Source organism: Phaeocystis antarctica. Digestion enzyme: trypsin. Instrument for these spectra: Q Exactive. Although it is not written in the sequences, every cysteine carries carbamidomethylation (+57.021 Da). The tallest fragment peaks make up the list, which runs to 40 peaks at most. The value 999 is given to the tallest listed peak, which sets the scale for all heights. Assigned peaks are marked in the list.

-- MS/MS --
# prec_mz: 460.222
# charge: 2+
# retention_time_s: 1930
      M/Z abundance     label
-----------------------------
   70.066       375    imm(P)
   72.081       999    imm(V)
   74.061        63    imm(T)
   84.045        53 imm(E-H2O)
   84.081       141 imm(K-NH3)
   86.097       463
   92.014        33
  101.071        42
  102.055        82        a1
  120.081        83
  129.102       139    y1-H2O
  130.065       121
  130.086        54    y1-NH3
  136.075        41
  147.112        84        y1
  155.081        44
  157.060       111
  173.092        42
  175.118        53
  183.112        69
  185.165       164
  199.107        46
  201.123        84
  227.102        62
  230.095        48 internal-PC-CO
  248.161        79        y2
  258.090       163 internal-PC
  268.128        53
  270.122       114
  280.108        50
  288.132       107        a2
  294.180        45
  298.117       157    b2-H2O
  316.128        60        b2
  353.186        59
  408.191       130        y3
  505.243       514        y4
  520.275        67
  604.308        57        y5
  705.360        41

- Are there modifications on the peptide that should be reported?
  No reportable modification.

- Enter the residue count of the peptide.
  Length: 7 residues.

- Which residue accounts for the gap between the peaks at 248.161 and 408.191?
  The gap amounts to 160.030; the matching residue is cysteine (C) with carbamidomethylation at residue mass 160.031.

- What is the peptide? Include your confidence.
  EWVPCTK
Match probability: 99%
Not ruled out: n/a

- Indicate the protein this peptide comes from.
  Small ribosomal subunit protein uS5 (PANT1444_LOCUS16169, A0A7S0F1S5), residues 37 to 43; the same sequence is also encoded elsewhere (other genes: 1).

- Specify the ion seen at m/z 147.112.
  At m/z 147.112: y1, corresponding to the last residue (K), charge 1+.

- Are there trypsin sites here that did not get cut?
  None.